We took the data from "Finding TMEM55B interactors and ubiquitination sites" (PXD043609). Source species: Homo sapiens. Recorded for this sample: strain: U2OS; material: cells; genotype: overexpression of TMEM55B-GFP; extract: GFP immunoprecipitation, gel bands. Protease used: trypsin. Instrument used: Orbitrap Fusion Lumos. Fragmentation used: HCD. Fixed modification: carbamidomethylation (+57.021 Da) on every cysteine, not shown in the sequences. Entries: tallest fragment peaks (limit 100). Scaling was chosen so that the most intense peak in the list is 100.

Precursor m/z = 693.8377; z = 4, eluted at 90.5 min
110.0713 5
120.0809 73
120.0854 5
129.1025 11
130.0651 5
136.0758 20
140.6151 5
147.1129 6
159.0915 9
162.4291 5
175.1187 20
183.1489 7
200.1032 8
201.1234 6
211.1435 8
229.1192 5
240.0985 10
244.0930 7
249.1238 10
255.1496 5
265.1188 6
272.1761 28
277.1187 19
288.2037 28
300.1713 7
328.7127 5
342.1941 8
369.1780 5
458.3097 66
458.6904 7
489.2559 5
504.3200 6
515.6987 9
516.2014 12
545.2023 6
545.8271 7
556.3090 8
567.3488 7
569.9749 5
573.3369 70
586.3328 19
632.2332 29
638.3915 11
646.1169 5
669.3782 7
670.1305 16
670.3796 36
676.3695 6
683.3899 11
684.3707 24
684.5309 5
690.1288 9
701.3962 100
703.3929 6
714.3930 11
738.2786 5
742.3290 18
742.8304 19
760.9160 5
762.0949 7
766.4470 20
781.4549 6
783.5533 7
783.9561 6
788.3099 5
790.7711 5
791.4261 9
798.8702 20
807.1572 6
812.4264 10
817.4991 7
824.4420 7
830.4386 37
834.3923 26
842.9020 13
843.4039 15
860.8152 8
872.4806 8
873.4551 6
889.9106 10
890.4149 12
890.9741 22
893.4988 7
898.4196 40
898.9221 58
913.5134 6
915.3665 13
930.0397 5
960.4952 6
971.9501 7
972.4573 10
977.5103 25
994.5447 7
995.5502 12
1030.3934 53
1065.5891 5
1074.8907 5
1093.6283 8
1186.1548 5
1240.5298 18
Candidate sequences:
* YEDHSPWDPLKDIAQFEQDGILR (confidence 99%)
Modifications: none; Elemental formula: C125H182N32O40; Monoisotopic mass: 2771.3191 Da; Mass error: +0.9 ppm; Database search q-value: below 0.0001; Source protein: Oxysterol-binding protein-related protein 5 (OSBPL5, Q9H0X9); Location: 709-731; Taxon: Homo sapiens
Interpreted peaks: imm H = 110.0713 | imm F = 120.0809 | imm Y = 136.0758 | imm W = 159.0915 | y1 = 175.1187 | int(PL-28) = 183.1489 | int(AQ) = 200.1032 | int(DI-28) = 201.1234 | int(PL) = 211.1435 | int(DI) = 229.1192 | int(QD) = 244.0930 | int(FE-28) = 249.1238 | a2 = 265.1188 | int(FE) = 277.1187 | y2 = 288.2037 | y6-18(2+) = 342.1941 | y4 = 458.3097 | y8(2+) = 489.2559 | b8(2+) = 515.6987 | b4 = 545.2023 | y5-17 = 556.3090 | int(PLKDI) = 567.3488 | y5 = 573.3369 | b5 = 632.2332 | int(PLKDIA) = 638.3915 | y6-18 = 683.3899 | y6-17 = 684.3707 | y6 = 701.3962 | b12(2+) = 742.3290 | b12(2+)+i = 742.8304 | b13(2+) = 798.8702 | y7-18 = 812.4264 | y7 = 830.4386 | b14(2+) = 834.3923 | b15-17(2+) = 889.9106 | b15-17(2+)+i = 890.4149 | b15(2+) = 898.4196 | b15(2+)+i = 898.9221 | b7 = 915.3665 | b16(2+) = 971.9501 | b16(2+)+i = 972.4573 | y8 = 977.5103 | b8 = 1030.3934 | b10 = 1240.5298